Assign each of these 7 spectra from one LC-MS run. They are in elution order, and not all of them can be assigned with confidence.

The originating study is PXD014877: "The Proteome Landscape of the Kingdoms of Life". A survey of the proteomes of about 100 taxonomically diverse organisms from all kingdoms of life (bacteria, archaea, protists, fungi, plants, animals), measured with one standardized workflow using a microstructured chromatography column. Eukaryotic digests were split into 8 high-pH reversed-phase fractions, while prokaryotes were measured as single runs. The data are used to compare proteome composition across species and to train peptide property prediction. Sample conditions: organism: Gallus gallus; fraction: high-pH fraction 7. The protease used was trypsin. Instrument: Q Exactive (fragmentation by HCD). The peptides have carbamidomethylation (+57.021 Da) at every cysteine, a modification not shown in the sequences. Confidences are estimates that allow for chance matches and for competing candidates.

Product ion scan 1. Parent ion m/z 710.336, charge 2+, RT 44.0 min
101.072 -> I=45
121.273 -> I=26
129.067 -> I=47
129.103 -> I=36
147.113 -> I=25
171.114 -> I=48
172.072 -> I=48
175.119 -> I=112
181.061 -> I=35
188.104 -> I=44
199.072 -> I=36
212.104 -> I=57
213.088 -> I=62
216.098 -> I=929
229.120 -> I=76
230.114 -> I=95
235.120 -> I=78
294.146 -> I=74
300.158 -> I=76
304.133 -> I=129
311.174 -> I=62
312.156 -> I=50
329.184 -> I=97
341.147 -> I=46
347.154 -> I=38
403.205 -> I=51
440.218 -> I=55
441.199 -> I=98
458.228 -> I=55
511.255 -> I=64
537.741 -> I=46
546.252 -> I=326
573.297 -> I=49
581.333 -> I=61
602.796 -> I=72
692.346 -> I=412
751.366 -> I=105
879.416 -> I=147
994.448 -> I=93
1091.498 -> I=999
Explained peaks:
175.119	y1
751.366	y7
879.416	y8
440.218	y8^2
994.448	y9
1091.498	y10
546.252	y10^2
602.796	y11^2
216.098	b2
329.184	b3
537.741	y10-17^2
199.072	b2-17
311.174	b3-18
312.156	b3-17
188.104	a2
213.088	PD internal
341.147	PDQ internal
101.072	Imm-Q
Leading candidate: TNIPDQGTTTTDR (0.90)
Elemental formula: C56H94N18O25 | Share of listed intensity explained: 66% | Precursor neutral mass: 1418.657 Da | Stretches of unproven order: T1-N2, G7-D12

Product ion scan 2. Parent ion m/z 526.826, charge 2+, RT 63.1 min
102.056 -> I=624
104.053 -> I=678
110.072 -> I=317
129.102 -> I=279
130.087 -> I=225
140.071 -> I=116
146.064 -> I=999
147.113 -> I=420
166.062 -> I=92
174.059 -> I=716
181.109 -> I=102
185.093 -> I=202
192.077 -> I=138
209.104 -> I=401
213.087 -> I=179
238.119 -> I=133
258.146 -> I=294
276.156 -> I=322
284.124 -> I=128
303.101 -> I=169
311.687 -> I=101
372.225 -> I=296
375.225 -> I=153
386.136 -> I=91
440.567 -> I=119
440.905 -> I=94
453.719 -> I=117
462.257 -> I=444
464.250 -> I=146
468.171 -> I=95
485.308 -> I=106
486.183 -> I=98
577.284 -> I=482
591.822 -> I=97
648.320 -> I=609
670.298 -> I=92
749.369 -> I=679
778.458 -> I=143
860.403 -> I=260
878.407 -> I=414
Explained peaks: none made
Leading candidate: unassigned
Precursor neutral mass: 1051.637 Da

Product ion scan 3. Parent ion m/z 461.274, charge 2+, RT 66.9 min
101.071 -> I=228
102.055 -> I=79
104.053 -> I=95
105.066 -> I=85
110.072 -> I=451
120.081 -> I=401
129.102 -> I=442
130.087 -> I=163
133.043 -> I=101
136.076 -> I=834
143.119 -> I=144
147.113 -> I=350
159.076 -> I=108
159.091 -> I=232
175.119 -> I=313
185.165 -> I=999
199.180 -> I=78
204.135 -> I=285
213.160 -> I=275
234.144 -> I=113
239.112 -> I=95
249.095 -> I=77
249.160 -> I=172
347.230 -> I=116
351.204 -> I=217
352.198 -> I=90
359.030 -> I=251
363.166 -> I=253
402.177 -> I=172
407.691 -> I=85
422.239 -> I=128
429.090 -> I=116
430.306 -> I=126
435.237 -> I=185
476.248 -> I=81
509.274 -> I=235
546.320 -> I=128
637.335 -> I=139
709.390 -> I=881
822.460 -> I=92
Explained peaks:
147.113	y1
234.144	y2
347.230	y3
546.320	y5
709.390	y6
213.160	b2
129.102	y1-18
130.087	y1-17
185.165	a2
363.166	YAQ internal
476.248	IYAQ internal
101.071	Imm-Q
136.076	Imm-Y
Leading candidate: VIYAQLSK (0.90)
Elemental formula: C43H72N10O12 | Share of listed intensity explained: 52% | Precursor neutral mass: 920.533 Da | Stretches of unproven order: V1-I2, A4-Q5
Likely also present: YTHICAGASAFGK, 3+, precursor 461.56. Ions: y2 204.135, y3 351.204, b3 402.177, y4 422.239, y5 509.274, y7 637.335

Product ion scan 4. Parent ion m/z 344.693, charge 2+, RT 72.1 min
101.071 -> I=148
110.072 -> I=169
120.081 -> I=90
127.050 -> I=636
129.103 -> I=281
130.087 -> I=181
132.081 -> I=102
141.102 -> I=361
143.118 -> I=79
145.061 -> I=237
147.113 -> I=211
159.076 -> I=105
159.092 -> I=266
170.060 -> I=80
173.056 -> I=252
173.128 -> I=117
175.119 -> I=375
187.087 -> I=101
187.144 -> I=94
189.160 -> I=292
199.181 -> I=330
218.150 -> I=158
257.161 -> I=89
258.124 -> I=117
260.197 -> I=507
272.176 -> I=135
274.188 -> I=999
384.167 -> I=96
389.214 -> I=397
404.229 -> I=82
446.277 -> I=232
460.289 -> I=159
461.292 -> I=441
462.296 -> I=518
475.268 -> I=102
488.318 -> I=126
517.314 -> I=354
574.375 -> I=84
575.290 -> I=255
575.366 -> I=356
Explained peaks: none made
Leading candidate: no reliable match
Precursor neutral mass: 687.371 Da

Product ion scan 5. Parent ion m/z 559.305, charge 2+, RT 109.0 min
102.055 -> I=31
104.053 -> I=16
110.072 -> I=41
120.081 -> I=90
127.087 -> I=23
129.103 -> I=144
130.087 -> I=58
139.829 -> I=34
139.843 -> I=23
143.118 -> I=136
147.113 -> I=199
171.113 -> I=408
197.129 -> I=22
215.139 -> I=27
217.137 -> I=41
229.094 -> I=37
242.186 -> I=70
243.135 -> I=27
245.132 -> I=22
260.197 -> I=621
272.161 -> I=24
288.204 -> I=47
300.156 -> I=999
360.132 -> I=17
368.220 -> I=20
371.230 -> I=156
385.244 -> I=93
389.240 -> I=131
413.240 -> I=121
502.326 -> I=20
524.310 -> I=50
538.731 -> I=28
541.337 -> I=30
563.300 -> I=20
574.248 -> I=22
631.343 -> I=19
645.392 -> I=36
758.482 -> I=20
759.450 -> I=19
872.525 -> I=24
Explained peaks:
147.113	y1
260.197	y2
645.392	y7
758.482	y8
229.094	b2
360.132	b3
129.103	y1-18
130.087	y1-17
242.186	y2-18
371.230	y8-17^2
272.161	ASI internal
104.053	Imm-M
Leading candidate: NNMLGLGASIK (0.55)
Precursor neutral mass: 1116.595 Da

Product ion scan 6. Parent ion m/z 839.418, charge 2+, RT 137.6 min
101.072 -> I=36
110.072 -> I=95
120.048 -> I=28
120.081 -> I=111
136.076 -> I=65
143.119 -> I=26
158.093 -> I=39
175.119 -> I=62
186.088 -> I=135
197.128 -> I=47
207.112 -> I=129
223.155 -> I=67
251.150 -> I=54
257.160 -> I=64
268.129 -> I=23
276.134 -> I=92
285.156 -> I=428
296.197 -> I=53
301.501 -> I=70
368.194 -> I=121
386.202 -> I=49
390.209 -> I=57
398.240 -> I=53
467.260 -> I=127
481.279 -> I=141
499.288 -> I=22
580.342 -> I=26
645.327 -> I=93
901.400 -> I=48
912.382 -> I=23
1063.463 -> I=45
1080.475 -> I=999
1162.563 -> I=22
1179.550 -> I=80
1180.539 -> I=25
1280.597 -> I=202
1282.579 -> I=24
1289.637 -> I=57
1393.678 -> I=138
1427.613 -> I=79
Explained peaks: none made
Leading candidate: unidentified
Precursor neutral mass: 1676.821 Da

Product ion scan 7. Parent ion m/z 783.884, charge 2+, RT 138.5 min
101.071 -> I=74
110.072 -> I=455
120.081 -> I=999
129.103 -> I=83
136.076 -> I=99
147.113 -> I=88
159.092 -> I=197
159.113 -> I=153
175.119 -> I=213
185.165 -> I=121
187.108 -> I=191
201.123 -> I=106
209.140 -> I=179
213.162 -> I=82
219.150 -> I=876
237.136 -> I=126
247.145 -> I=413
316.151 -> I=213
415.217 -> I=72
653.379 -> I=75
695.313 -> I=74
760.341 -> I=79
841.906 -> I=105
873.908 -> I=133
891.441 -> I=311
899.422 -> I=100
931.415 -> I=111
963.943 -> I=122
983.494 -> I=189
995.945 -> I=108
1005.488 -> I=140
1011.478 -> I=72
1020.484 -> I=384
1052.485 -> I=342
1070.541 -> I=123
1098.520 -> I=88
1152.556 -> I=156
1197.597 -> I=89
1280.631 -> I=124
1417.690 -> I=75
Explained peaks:
147.113	y1
695.313	y5
891.441	y7
1005.488	y8
1152.556	y9
187.108	b2
316.151	b3
415.217	b4
129.103	y1-18
159.113	a2
120.081	Imm-F
159.092	Imm-W
Leading candidate: SVEVFNPVTCTWK (0.98)
Elemental formula: C71H107N17O21S | Share of listed intensity explained: 35% | Precursor neutral mass: 1565.753 Da | Stretches of unproven order: S1-V2, P7-V8, T9-W12